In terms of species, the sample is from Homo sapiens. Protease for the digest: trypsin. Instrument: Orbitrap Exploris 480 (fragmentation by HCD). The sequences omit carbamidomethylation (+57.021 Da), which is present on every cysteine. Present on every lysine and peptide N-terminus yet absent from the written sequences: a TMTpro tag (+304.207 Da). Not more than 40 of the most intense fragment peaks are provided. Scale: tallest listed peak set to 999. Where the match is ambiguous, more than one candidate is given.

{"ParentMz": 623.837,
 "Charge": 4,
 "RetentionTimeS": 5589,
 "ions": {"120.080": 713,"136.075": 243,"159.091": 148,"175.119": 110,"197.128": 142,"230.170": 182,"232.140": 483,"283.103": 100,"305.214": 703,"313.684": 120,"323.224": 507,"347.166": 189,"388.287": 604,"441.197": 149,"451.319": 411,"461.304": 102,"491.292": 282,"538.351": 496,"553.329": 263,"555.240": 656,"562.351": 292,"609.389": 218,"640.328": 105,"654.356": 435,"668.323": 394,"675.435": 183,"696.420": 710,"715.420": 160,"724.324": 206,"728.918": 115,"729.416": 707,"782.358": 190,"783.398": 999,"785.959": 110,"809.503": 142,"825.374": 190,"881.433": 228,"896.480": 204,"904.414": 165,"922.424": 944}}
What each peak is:
783.398 b3
922.424 y8
120.080 immonium F
729.416 b6^2
305.214 cleaved tag
232.140 y2
654.356 b2
562.351 EK internal
491.292 b1
136.075 immonium Y
724.324 y6
896.480 b4
825.374 y7
347.166 y3
675.435 IEK internal
904.414 y8-H2O
159.091 immonium W
175.119 y1
785.959 b7^2
Sequence: WYEIEKIPTTFEN[+0.9840]GR - 99%
Mods: deamidation on N13; Chemical formula: C103[13C]14H176N22[15N]4O33; Backbone bonds with an ion: 11 of 14; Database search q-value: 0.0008; Protein: Apolipoprotein D (APOD, P05090); Protein positions: 46-60; Order not fixed by the main ion series: E5-K6, T10-E12